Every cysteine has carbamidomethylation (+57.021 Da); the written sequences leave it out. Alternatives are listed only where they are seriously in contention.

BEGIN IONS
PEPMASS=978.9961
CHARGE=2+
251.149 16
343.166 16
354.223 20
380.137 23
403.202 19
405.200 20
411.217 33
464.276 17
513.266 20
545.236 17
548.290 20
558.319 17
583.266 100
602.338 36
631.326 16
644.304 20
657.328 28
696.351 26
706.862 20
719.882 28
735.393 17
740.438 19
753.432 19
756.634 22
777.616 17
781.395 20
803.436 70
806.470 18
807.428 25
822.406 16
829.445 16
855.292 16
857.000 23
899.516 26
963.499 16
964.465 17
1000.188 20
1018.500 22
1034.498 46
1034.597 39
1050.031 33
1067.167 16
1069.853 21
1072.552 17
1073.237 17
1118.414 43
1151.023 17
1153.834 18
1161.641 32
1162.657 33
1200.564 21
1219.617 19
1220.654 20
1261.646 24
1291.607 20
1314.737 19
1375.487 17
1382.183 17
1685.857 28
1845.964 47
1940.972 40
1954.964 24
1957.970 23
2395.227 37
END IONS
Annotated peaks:
mz,ion
803.436,y7
1034.498,y9
1261.646,y11
631.326,y11^2
1845.964,y17
411.217,b4
583.266,b6
696.351,b7
657.328,int(PAM(+15.99)LDL)
Peptide: (-17.03)-QSVIGDINIACPAM(+15.99)LDLK (very likely)
Elemental formula: C84H141N21O28S2
Monoisotopic mass: 1955.9696 Da
Precursor error: +4.1 ppm
Protein: Acyl-CoA-binding domain-containing protein 7 (Acbd7, Q9D258)
Residues: 35-52
Organism: Mus musculus
Residues the ladder does not order: S2-I4, G5-D6, N8-I9, A10-C11, P12-K18

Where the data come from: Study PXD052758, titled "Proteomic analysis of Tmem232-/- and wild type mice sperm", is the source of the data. Taxonomy: Mus musculus. Sample conditions: material: sperm from caudal epididymis; time: 8 weeks old; multiplexed genotypes: Tmem232 knockout and wild type. Peptides were generated by digestion with trypsin. Which instrument? timsTOF Pro. Multiply charged fragments may be listed at their singly charged m/z, since the data were charge-deconvoluted.